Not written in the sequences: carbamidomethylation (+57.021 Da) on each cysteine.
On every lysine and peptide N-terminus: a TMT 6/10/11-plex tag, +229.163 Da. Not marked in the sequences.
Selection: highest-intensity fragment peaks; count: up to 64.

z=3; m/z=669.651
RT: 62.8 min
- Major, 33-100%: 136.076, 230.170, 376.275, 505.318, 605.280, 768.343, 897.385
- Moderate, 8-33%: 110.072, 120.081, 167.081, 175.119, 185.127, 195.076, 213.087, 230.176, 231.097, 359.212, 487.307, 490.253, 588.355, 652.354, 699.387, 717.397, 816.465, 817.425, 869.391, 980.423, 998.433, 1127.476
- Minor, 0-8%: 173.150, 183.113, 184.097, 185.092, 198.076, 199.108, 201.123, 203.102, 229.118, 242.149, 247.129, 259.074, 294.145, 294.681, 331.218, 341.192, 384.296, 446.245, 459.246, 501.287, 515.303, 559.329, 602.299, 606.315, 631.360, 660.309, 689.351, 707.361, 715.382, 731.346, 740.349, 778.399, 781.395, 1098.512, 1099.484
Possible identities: {"EMDYETEVEM[+15.9949]EK": "almost certain, 99%"}
Modifications: oxidation on M10
Chemical formula: C79[13C]8H137N15[15N]2O32S2
Calculated mass: 2005.9266 Da
Organism: Homo sapiens
Neutral mass: 2005.931 Da
Assigned peaks: 136.076 [immonium Y], 201.123 [int. EV-CO], 203.102 [int. ET-CO], 213.087 [int. ET-H2O], 229.118 [int. EV], 230.170 [whole tag], 231.097 [int. ET], 331.218 [a1], 359.212 [b1], 376.275 [y1], 487.307 [y2-H2O], 490.253 [b2], 505.318 [y2], 588.355 [y3-CH4SO], 605.280 [b3], 652.354 [y3], 717.397 [y4-CH4SO], 740.349 [a4], 768.343 [b4], 781.395 [y4], 816.465 [y5-CH4SO], 869.391 [a5], 897.385 [b5], 980.423 [b6-H2O], 998.433 [b6], 1099.484 [a7], 1127.476 [b7]

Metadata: Organism of origin: Homo sapiens. Experimental condition: run type: fraction series; material: cells; fraction: 1. Protease: trypsin. Instrument = Q Exactive HF; fragmentation = HCD.